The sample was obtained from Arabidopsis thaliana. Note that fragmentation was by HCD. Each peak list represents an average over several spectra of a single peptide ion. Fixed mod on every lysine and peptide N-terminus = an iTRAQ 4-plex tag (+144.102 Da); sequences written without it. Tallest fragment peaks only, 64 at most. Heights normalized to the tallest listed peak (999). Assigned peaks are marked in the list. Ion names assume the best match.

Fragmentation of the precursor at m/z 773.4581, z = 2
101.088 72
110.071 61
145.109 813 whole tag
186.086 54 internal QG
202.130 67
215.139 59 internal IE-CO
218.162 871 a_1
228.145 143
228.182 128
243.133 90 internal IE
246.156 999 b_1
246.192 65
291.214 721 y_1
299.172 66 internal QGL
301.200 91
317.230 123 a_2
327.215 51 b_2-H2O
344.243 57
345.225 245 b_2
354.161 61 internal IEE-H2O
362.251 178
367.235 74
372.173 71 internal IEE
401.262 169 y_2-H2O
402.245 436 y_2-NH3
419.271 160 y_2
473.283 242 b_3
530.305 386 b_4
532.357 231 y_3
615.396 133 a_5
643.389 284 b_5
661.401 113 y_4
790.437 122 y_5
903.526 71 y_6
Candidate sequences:
* TVQGLIEELQK: 99%
Chemical formula: C63[13C]6H120N16[15N]2O21
Calculated mass: 1544.9017 Da
Explained intensity: 88%
Backbone bonds with an ion: 10 of 10
Order not shown by the fragments: none